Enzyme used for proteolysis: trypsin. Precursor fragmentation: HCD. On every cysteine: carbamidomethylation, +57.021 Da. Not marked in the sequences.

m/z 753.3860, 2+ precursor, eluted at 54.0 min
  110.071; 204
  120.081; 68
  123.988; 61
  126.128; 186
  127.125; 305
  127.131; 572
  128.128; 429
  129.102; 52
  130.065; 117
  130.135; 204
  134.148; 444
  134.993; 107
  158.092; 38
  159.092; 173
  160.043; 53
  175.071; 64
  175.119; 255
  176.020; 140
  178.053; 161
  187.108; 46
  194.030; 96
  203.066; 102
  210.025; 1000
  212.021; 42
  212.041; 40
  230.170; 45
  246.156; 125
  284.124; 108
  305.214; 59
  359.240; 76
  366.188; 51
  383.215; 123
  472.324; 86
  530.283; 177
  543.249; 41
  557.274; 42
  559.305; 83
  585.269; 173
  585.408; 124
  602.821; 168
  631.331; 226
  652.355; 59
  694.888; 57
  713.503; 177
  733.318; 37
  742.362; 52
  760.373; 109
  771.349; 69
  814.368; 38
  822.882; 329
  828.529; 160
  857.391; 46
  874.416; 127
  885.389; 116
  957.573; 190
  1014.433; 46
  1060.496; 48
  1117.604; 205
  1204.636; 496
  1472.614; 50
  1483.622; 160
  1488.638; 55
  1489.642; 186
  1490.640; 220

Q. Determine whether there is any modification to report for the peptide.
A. No, none to report.

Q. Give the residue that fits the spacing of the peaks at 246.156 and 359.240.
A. The gap equals 113.084 and corresponds to leucine or isoleucine (L/I), which has a residue mass of 113.084.

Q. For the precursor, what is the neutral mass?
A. (m/z − 1.00728) × 2 = 1504.757 Da.

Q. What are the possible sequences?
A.
* DSVSCEDKLILAR (99%)

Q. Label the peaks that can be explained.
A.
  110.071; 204 unassigned
  120.081; 68 unassigned
  123.988; 61 unassigned
  126.128; 186 unassigned
  127.125; 305 unassigned
  127.131; 572 unassigned
  128.128; 429 unassigned
  129.102; 52 unassigned
  130.065; 117 unassigned
  130.135; 204 unassigned
  134.148; 444 unassigned
  134.993; 107 unassigned
  158.092; 38 y1-NH3+
  159.092; 173 unassigned
  160.043; 53 unassigned
  175.071; 64 a2+
  175.119; 255 y1+
  176.020; 140 unassigned
  178.053; 161 unassigned
  187.108; 46 unassigned
  194.030; 96 unassigned
  203.066; 102 b2+
  210.025; 1000 unassigned
  212.021; 42 unassigned
  212.041; 40 unassigned
  230.170; 45 unassigned
  246.156; 125 y2+
  284.124; 108 b3-H2O+
  305.214; 59 unassigned
  359.240; 76 y3+
  366.188; 51 unassigned
  383.215; 123 unassigned
  472.324; 86 y4+
  530.283; 177 unassigned
  543.249; 41 unassigned
  557.274; 42 unassigned
  559.305; 83 y9++
  585.269; 173 unassigned
  585.408; 124 y5+
  602.821; 168 y10++
  631.331; 226 unassigned
  652.355; 59 y11++
  694.888; 57 unassigned
  713.503; 177 y6+
  733.318; 37 unassigned
  742.362; 52 unassigned
  760.373; 109 unassigned
  771.349; 69 unassigned
  814.368; 38 unassigned
  822.882; 329 unassigned
  828.529; 160 y7+
  857.391; 46 unassigned
  874.416; 127 unassigned
  885.389; 116 unassigned
  957.573; 190 y8+
  1014.433; 46 unassigned
  1060.496; 48 unassigned
  1117.604; 205 y9+
  1204.636; 496 y10+
  1472.614; 50 unassigned
  1483.622; 160 unassigned
  1488.638; 55 unassigned
  1489.642; 186 unassigned
  1490.640; 220 unassigned

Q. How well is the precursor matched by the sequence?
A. The calculated m/z comes out at 753.3850, for an error of +1.3 ppm.

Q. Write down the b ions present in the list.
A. b2.